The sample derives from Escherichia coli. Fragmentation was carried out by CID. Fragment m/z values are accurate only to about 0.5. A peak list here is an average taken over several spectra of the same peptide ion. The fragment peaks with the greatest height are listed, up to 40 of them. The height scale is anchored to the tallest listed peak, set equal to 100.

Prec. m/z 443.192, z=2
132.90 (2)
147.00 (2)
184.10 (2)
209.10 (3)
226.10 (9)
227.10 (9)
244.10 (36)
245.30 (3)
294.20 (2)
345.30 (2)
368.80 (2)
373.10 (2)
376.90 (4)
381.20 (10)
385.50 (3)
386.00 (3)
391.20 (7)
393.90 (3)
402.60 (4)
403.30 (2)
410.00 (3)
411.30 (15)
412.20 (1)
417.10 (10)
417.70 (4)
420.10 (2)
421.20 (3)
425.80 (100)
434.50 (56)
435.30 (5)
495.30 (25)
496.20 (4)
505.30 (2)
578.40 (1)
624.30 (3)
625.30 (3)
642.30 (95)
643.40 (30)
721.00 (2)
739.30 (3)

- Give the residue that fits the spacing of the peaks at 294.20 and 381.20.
  Between the peaks lies a gap of 87.00, matching serine (S), for which the residue mass is 87.03.

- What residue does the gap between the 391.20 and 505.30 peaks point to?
  Here the gap is 114.10, a match for asparagine (N) with its residue mass of 114.04.

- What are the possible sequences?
  DQFNSM(ox)K
Confidence in the match: 0.99
Other candidates: -

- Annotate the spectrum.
  294.20 y2, 381.20 y3, 495.30 y4, 642.30 y5, 244.10 b2, 391.20 b3, 505.30 b4, 739.30 b6, 624.30 y5-H2O, 625.30 y5-NH3, 226.10 b2-H2O, 434.50 precursor-H2O^2, 496.20 y4 M+1, 643.40 y5 M+1

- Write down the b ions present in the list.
  b2, b3, b4 and b6.